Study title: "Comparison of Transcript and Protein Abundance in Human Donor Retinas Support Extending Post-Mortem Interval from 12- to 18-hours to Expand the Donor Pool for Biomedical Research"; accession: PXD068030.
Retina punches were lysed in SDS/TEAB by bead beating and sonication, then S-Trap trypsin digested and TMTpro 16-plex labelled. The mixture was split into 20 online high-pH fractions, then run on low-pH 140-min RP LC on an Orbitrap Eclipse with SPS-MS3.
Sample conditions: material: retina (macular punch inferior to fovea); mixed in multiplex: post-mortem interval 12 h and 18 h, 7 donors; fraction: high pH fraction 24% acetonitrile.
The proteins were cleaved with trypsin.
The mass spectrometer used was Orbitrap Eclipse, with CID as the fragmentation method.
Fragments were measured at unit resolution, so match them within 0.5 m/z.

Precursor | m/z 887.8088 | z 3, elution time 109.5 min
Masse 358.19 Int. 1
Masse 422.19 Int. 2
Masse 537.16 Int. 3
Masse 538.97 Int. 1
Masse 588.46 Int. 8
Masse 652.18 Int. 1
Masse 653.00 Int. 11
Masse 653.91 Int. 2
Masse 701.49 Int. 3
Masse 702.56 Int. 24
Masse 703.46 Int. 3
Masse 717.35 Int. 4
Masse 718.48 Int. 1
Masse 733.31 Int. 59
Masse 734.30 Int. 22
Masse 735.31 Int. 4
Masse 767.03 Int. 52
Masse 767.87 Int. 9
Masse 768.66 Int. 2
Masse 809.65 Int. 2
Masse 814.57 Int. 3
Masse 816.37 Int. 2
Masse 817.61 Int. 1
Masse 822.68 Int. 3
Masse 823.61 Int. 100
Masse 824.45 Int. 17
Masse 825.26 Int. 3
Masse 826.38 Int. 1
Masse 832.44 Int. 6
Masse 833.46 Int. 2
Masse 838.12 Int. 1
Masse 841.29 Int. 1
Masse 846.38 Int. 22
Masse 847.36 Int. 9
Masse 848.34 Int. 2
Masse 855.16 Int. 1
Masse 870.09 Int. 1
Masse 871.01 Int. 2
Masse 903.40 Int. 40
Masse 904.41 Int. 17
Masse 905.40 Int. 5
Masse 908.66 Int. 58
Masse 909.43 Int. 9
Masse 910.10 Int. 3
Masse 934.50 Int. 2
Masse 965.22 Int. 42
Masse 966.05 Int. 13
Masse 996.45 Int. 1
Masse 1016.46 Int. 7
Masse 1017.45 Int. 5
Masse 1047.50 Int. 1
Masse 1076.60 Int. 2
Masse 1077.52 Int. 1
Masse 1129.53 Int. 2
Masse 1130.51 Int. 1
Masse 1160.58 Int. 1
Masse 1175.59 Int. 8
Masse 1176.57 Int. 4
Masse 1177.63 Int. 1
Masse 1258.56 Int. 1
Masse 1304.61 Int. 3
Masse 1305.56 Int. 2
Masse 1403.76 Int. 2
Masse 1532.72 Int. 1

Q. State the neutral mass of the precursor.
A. Using (m/z − 1.00728) × 3, the mass is 2660.405 Da.

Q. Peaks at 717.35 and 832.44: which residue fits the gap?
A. The gap is 115.09, which matches aspartate (D), residue mass 115.03.

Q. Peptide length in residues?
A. It contains 21 residues.

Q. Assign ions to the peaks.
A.
y4+: 537.16
y6+ +PV: 733.31
y7+ +L: 846.38
y8+ +G: 903.40
y9+ +I: 1016.46
y10+ +I: 1129.53
b4+: 717.35
b5+ +D: 832.44
b8+ +PFV: 1175.59
b8++: 588.46
b9+ +E: 1304.61
b9++: 653.00
b10+ +V: 1403.76
b10++: 702.56
b11++ +E: 767.03
b12++ +I: 823.61
b14++ +IG: 908.66
b15++ +L: 965.22
b13-H2O++: 871.01
b4+ isotope: 718.48
y6+ isotope: 734.30
b5+ isotope: 833.46
y7+ isotope: 847.36
y8+ isotope: 904.41
y9+ isotope: 1017.45
y10+ isotope: 1130.51
b8+ isotope: 1176.57
b9+ isotope: 1305.56

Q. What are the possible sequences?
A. [TMTpro]-GEIIDPFVEVEIIGLPVDC[Carbamidomethyl]SR - 99%